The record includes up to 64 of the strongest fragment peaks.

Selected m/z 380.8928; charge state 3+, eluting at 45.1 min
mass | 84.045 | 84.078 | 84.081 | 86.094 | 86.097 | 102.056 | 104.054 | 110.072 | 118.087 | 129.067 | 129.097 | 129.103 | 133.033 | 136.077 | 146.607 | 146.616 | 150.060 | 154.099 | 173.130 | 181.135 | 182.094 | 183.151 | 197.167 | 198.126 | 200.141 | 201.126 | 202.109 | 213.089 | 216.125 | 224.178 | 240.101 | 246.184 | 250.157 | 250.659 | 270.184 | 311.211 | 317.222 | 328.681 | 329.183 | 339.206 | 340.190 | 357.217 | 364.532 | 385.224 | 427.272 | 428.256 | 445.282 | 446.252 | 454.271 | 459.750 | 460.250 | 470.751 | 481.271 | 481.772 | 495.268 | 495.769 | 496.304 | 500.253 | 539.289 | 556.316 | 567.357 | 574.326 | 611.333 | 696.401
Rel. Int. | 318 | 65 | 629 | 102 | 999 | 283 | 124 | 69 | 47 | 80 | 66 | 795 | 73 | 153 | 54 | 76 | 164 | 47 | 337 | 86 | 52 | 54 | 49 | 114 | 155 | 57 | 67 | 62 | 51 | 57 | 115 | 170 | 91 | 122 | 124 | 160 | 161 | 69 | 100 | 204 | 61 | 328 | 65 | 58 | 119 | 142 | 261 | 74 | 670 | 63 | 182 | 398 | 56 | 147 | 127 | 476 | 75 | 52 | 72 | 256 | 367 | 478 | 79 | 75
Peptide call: KLDPLEQAKV (prob. 99%)
Modifications: none | Molecular formula: C51H89N13O16 | Calculated monoisotopic mass: 1139.6550 Da | Precursor mass error: +1.4 ppm | Bond coverage: 7 of 9 | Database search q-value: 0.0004 | Source protein: Nuclear nucleic acid-binding protein C1D (C1D, Q13901) | Position in protein: 46-55 | Organism: Homo sapiens | Measured neutral mass: 1139.657 Da
Annotated peaks:
84.045	imm E-H2O
84.081	imm K-NH3
86.097	imm L/I
102.056	imm E
118.087	y1
224.178	b2-H2O
246.184	y2
317.222	y3
339.206	b3-H2O
340.190	b3-NH3
357.217	b3
427.272	y4-H2O
428.256	y4-NH3
445.282	y4
454.271	b4
539.289	PLEQA internal
556.316	y5-H2O
567.357	b5
574.326	y5
696.401	b6

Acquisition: Sample species: Homo sapiens. Experimental condition: run type: fraction series; strain: SK-N-MC expressing HLA-A*02:01; material: cells; health: Ewing sarcoma; treatment: interferon gamma; dose: 100 IU/mL; time: 24 h; extract: HLA class I peptides (bb7.2 immunoprecipitation); fraction: 7. These peptides were analyzed without prior protease digestion. Fragment spectra were generated by HCD and measured on Orbitrap Fusion.